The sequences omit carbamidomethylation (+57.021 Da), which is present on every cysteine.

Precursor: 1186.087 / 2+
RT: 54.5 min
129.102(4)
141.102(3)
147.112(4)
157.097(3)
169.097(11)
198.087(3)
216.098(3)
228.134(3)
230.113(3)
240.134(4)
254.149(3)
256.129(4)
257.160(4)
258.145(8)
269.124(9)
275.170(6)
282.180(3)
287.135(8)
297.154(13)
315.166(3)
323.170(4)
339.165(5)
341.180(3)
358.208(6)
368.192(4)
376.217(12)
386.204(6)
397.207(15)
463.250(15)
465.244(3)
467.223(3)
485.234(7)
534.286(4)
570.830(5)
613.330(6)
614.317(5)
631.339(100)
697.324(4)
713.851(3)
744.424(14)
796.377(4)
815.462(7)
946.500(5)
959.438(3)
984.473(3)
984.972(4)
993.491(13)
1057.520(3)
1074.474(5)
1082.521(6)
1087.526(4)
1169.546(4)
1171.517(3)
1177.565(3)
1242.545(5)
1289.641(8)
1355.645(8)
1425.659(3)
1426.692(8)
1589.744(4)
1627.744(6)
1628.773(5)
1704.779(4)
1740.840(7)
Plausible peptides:
1. VGASAPAIDYHSQQMALPASTQK, probability 99%
Molecular formula: C102H163N29O34S | Theoretical neutral mass: 2370.1638 Da | Share of listed intensity explained: 84% | Measured neutral mass: 2370.159 Da | Order taken from the database: V1-G2, P6-I8
Peak labels:
- y1, 147.112
- y2, 275.170
- y3, 376.217
- y4, 463.250
- y5, 534.286
- y6, 631.339
- y7, 744.424
- y8, 815.462
- y9, 946.500
- y12, 1289.641
- y13, 1426.692
- y13^2+, 713.851
- y14, 1589.744
- y15, 1704.779
- y18^2+, 993.491
- b2, 157.097
- b3, 228.134
- b4, 315.166
- b5, 386.204
- b11, 1082.521
- b12, 1169.546
- b14, 1425.659
- b16, 1627.744
- b17, 1740.840
- y2-18, 257.160
- y2-17, 258.145
- y3-18, 358.208
- y6-18, 613.330
- y6-17, 614.317
- y10-17, 1057.520
- y18-18^2+, 984.473
- y18-17^2+, 984.972
- b4-18, 297.154
- b5-18, 368.192
- b6-18, 465.244
- a2, 129.102
- p-17^2+, 1177.565
- internal-AP-28, 141.102
- internal-AP, 169.097
- internal-SQ-18, 198.087
- internal-SQ, 216.098
- internal-TQ, 230.113
- internal-APA, 240.134
- internal-SAP, 256.129
- internal-PAI, 282.180
- internal-GASA, 287.135
- internal-PAID, 397.207
- internal-PASTQ, 485.234
- internal-PAIDYH, 697.324

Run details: Digestion protease: trypsin. Instrument = Q Exactive HF; fragmentation = HCD.